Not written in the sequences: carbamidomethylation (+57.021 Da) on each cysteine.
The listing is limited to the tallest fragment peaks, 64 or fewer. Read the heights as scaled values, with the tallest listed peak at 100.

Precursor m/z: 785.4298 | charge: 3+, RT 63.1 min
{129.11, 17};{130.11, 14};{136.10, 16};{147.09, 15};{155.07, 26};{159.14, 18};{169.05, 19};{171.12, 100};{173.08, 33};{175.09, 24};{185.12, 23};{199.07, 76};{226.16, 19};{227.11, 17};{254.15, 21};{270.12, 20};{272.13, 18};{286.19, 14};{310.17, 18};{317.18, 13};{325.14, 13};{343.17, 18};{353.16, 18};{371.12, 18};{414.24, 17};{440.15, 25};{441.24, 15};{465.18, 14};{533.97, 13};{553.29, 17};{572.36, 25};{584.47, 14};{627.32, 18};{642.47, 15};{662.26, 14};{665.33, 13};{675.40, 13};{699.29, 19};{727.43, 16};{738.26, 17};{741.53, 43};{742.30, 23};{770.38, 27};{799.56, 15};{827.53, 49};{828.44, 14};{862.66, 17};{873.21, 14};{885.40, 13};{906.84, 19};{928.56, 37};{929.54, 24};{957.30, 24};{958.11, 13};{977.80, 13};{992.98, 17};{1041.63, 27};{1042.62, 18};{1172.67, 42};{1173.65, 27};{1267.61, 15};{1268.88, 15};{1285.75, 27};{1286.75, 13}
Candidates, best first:
* VVATATSGADPVIMLTGPTPATRK [very strong, 99%]
Molecular formula: C102H176N28O33S; Theoretical neutral mass: 2353.2675 Da; Error: +0.0 ppm; Protein match: Acetyl-CoA acetyltransferase (MSMEG_5721, A0R466); Position in protein: 286-309; Observed mass: 2353.268 Da; Residues whose order the peaks leave open: T4-A5, S7-D10, P11-V12, P18-T19, P20-R23
Marked peaks: y1-H2O at 129.11, y1 at 147.09, a2 at 171.12, b2 at 199.07, b3 at 270.12, y2-NH3 at 286.19, b4-H2O at 353.16, y8++ or a5 at 414.24, y5 at 572.36, y14++ at 741.53, y7 at 770.38, y8 at 827.53, y8 isotope at 828.44, y18++ at 906.84, y9 at 928.56, y9 isotope at 929.54, y19++ at 957.30, y10 at 1041.63, y10 isotope at 1042.62, y11 at 1172.67, y11 isotope at 1173.65, y12 at 1285.75, y12 isotope at 1286.75

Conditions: Origin (species): Mycolicibacterium smegmatis. Conditions of this sample: material: whole cells; medium: Middlebrook 7H9; time: mid-exponential phase (OD600 0.8); genotype: wild type. The peptides come from proteins digested with trypsin. The instrument was Orbitrap Fusion. Low-resolution MS/MS; allow 0.5 m/z on fragment masses.